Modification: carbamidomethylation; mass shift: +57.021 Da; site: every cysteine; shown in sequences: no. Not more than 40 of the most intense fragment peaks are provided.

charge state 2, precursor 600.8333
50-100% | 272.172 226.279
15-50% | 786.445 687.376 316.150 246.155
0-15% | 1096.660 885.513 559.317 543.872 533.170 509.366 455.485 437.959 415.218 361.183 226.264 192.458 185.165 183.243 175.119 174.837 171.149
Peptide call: SDIVVQVVDAR - 99%
Elemental formula: C51H89N15O18
Share of listed intensity explained: 41%
Backbone bonds with an ion: 7 of 10
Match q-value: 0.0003
Source protein: CP-type G domain-containing protein (CHLRE_16g680944v5, A0A2K3CU15)
Position in protein: 174-184
Fragment ions:
  175.119 y1
  246.155 y2
  316.150 b3
  361.183 y3
  415.218 b4
  559.317 y5
  687.376 y6
  786.445 y7
  885.513 y8

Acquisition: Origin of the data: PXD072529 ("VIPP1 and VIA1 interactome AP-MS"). Organisms in this study: Synechocystis sp. PCC 6803 and Chlamydomonas reinhardtii. Conditions of this sample: extract: co-immunoprecipitation eluate, in-gel trypsin digest. Digest: trypsin. The method of fragmentation was HCD.